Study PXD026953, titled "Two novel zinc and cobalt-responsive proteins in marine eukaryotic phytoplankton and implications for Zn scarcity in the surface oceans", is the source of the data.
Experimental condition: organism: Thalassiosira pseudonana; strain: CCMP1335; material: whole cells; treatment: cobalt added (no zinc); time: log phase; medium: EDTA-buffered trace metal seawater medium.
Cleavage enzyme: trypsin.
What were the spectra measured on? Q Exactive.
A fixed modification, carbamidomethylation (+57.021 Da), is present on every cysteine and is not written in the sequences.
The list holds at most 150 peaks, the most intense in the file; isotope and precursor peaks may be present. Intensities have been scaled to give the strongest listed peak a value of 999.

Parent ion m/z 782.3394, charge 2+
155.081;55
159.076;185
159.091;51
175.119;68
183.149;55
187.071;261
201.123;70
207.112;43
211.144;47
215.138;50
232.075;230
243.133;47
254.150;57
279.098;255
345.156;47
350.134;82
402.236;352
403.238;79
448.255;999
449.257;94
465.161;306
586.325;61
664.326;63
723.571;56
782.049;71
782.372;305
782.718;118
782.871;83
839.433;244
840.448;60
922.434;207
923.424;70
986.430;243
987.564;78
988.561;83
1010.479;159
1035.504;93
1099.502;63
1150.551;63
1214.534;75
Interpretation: DAYDIFM(ox)EDPGFK
Estimated probability: 90%
Mods: oxidation on M7
Molecular formula: C71H98N14O24S
Error: +2.8 ppm
Matched intensity: 50%
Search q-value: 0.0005
From protein: SSD domain-containing protein (THAPSDRAFT_21161, B8BTM9)
Measured neutral mass: 1562.664 Da
Fragment assignments:
155.081: internal PG
159.076: a2
187.071: b2
279.098: internal YD
350.134: b3
448.255: y4
449.257: y4 isotope
465.161: b4
922.434: y8-CH4SO
986.430: y8
1099.502: y9
1214.534: y10